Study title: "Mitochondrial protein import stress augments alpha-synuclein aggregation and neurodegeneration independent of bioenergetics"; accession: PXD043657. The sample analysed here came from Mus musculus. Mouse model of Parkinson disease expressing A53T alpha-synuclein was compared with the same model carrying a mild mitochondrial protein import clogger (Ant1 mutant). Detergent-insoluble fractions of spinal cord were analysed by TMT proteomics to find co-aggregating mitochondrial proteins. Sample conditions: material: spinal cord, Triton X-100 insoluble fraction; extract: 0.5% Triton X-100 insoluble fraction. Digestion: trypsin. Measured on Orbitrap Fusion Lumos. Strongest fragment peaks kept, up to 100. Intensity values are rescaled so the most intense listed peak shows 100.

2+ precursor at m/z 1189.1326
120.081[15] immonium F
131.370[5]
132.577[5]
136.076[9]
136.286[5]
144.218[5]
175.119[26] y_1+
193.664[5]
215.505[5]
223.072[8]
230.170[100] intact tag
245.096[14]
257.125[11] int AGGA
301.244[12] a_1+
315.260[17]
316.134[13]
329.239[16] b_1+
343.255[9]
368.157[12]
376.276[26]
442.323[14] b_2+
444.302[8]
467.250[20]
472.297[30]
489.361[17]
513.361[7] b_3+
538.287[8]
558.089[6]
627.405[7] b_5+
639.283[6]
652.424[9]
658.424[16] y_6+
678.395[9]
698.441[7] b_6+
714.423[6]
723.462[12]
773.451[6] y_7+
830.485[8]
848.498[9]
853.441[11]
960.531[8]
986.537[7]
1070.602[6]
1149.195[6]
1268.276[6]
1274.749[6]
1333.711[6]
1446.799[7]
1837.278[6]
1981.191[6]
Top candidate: [+229.1629]-VLAGGALEESGEFDDLVSALR
Reliability: 0.90
Modified residues: a TMT 6/10/11-plex tag on the N-terminus
Formula: C101[13C]4H170N25[15N]O36
Calculated mass: 2376.2376 Da
Bonds covered: 8 of 20
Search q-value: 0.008
Protein match: Disheveled-associated activator of morphogenesis 2 (Daam2, Q80U19)
Protein positions: 1058-1078
Taxon: Mus musculus
Order not fixed by the main ion series: L7-D14, L16-L20